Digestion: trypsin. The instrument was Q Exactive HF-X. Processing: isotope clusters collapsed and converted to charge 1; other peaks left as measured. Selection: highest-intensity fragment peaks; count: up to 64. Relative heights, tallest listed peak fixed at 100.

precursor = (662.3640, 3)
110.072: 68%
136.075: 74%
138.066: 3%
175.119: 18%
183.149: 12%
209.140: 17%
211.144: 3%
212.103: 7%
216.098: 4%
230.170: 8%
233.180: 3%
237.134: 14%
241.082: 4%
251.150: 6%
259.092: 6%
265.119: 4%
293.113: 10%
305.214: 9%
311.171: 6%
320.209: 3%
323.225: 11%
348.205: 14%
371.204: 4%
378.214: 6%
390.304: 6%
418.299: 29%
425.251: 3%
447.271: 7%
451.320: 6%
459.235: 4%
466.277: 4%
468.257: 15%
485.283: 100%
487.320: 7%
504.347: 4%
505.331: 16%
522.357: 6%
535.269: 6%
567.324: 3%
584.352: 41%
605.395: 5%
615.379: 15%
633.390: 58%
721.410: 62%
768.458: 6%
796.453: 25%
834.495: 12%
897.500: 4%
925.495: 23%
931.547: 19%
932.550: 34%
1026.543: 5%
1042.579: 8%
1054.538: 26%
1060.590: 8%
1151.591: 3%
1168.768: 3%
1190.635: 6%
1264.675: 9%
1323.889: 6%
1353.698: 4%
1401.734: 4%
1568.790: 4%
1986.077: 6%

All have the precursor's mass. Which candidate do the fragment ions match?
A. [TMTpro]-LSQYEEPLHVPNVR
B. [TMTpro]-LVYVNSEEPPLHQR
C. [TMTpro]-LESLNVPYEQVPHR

Answer: A
Matches (b and y ions) = 17 for A, 2 for B and 2 for C.

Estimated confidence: almost certain
Identified fragments:
- 110.072: Imm-H
- 136.075: Imm-Y
- 175.119: y1
- 183.149: int PL-CO
- 209.140: int HV-CO
- 211.144: int PL
- 212.103: int PN
- 216.098: int SQ
- 237.134: int HV
- 241.082: int EE-H2O
- 251.150: int LH
- 259.092: int EE
- 265.119: int YE-CO
- 293.113: int YE
- 305.214: intact tag
- 311.171: int VPN
- 348.205: int PLH
- 371.204: y3-NH3
- 390.304: a1
- 418.299: b1
- 447.271: int PLHV
- 466.277: y8++
- 468.257: y4-NH3
- 485.283: y4
- 487.320: b2-H2O
- 505.331: b2
- 567.324: y5-NH3
- 584.352: y5
- 605.395: a3
- 615.379: b3-H2O
- 633.390: b3
- 721.410: y6
- 768.458: a4
- 796.453: b4
- 834.495: y7
- 897.500: a5
- 925.495: b5
- 931.547: y8
- 1026.543: a6
- 1042.579: y9-H2O
- 1054.538: b6
- 1060.590: y9
- 1151.591: b7
- 1264.675: b8
- 1401.734: b9